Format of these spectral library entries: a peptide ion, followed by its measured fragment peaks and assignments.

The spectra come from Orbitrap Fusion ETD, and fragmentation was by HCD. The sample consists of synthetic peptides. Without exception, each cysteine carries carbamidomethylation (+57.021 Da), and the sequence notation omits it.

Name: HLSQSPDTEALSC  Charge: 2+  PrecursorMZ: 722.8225
102.055 = 3 = immonium E; 103.929 = 1; 110.071 = 3 = immonium H; 114.137 = 2; 114.756 = 2;
124.039 = 2; 129.102 = 4; 133.043 = 4 = immonium C(cam); 136.075 = 4; 147.113 = 2;
162.022 = 3; 173.091 = 5; 176.158 = 2; 178.213 = 14; 179.048 = 61 = y1;
183.150 = 3; 187.072 = 2; 188.040 = 3; 205.065 = 3; 222.108 = 2;
223.156 = 3 = a2; 232.014 = 3; 248.070 = 5 = y2-H2O; 251.148 = 9 = b2; 266.053 = 2;
266.080 = 100 = y2; 379.164 = 11 = y3; 424.699 = 5 = b8-H2O++; 433.706 = 3 = b8++; 450.205 = 3 = y4;
466.241 = 5 = b4; 484.238 = 4; 484.721 = 3; 489.222 = 24 = b9-H2O++; 496.202 = 3;
498.227 = 13 = b9++; 524.740 = 6 = b10-H2O++; 533.740 = 12 = b10++; 544.286 = 3; 553.271 = 20 = b5;
572.316 = 15; 620.837 = 19; 704.325 = 4; 713.825 = 11 = prec-H2O++; 765.351 = 9 = b7;
801.409 = 4; 848.389 = 4 = b8-H2O; 866.400 = 5 = b8; 874.371 = 3 = y8-H2O; 943.494 = 13;
977.437 = 3 = b9-H2O; 995.448 = 21 = b9; 1030.531 = 21; 1048.470 = 5 = b10-H2O; 1066.479 = 54 = b10;
1151.557 = 5 = a11; 1161.546 = 3 = b11-H2O; 1179.561 = 45 = b11; 1240.657 = 13; 1266.598 = 10 = b12
Conf.: very high